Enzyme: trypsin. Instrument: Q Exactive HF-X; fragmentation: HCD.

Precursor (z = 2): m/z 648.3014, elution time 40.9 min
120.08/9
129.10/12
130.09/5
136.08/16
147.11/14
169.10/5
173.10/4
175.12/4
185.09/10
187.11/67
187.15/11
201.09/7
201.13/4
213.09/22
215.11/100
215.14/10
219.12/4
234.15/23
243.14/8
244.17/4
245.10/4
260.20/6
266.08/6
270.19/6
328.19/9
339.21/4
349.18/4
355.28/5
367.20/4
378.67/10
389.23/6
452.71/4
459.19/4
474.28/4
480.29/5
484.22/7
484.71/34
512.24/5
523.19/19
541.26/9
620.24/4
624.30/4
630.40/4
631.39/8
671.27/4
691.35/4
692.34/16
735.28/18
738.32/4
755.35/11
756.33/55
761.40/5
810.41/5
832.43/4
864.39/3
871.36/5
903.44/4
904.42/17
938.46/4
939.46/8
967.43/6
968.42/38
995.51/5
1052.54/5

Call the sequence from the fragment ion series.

Precursor m/z 648.3014 at 2+ works out to 1294.588 Da neutral mass.

Starting from water plus a proton (19.018), the y series reads from the C-terminus:
y1 147.11: +128.09 = K
y2 234.15: +87.04 = S
y3 349.18: +115.03 = perhaps D
y4 512.24: +163.06 = Y
y6 756.33: +244.09 = possibly M(+15.99) + P
y7 871.36: +115.03 = D
y8 968.42: +97.06 = P
Step from the last y ion to MH+: 327.18 = an unread stretch

For the b series, read from the N-terminus and start from a proton (1.007):
b2 215.11: +214.10 = possibly D + V
b3 328.19: +113.08 = L/I

Partial sequence: {214.10}LPD{244.09}Y{115.03}SK. L is written for L/I.

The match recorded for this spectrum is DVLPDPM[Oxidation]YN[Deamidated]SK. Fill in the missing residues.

DV weighs 214.095, for the gap of 214.10.
PM[Oxidation] weighs 244.088, for the gap of 244.09.
N[Deamidated] weighs 115.027, for the gap of 115.03.
The whole peptide comes to 1294.575 Da, against 1294.588 measured.

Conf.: high, 98%
Assignments:
* 215.11 = b2
* 187.11 = a2
* 756.33 = y6
* 968.42 = y8
* 484.71 = y8 2+
* 234.15 = y2
* 213.09 = PD internal
* 523.19 = DPM[Oxidation]Y internal
* 735.28 = PDPM[Oxidation]YN[Deamidated] internal
* 904.42 = y8-CH4SO
* 136.08 = immonium Y
* 692.34 = y6-CH4SO
* 147.11 = y1
* 129.10 = y1-H2O
* 185.09 = PD-CO internal
* 378.67 = y6 2+
* 328.19 = b3
* 541.26 = y9 2+
* 871.36 = y7
* 512.24 = y4
* 130.09 = y1-NH3
* 738.32 = y6-H2O
* 349.18 = y3
* 452.71 = y8-CH4SO 2+
* 245.10 = PM[Oxidation] internal